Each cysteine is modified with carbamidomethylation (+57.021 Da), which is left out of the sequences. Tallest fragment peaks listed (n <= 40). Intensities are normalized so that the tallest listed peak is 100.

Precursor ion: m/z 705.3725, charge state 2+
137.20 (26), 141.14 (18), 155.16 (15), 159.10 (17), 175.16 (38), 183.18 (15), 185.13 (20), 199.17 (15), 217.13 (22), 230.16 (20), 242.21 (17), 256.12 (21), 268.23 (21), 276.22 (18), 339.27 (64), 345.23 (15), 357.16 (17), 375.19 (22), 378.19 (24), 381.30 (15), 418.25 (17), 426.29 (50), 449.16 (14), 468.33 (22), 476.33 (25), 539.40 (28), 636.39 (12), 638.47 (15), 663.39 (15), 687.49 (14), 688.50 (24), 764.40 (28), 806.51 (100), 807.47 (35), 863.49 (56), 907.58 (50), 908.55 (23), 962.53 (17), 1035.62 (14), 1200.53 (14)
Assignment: GTDTQTPAVLSPSK(+8.01) [high]
Mods: a heavy SILAC label on K14
Explained intensity: 52%
Bonds covered: 10 of 13
Protein match: 28S rRNA (cytosine(4447)-C(5))-methyltransferase (NOP2, P46087)
Position in protein: 722-735
Protein's organism: Homo sapiens
Precursor neutral mass: 1408.730 Da
Order not fixed by the main ion series: G1-T2, D3-T4, P7-A8
Peak labels:
137.20 26 y(1)-H2O
141.14 18 b(2)-H2O
155.16 15 y(1)
159.10 17 b(2)
175.16 38 n/a
183.18 15 n/a
185.13 20 n/a
199.17 15 n/a
217.13 22 n/a
230.16 20 n/a
242.21 17 y(2)
256.12 21 b(3)-H2O
268.23 21 n/a
276.22 18 n/a
339.27 64 y(3)
345.23 15 n/a
357.16 17 b(4)-H2O
375.19 22 b(4)
378.19 24 n/a
381.30 15 n/a
418.25 17 n/a
426.29 50 y(4)
449.16 14 n/a
468.33 22 n/a
476.33 25 n/a
539.40 28 y(5)
636.39 12 n/a
638.47 15 y(6)
663.39 15 n/a
687.49 14 n/a
688.50 24 n/a
764.40 28 n/a
806.51 100 y(8)
807.47 35 y(8) M+1
863.49 56 n/a
907.58 50 y(9)
908.55 23 y(9) M+1
962.53 17 n/a
1035.62 14 y(10)
1200.53 14 n/a

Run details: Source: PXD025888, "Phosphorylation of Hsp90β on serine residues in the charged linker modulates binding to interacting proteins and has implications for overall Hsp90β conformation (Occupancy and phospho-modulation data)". The sample comes from Homo sapiens. Recorded on Orbitrap Fusion. Fragments were measured at unit resolution, so match them within 0.5 m/z.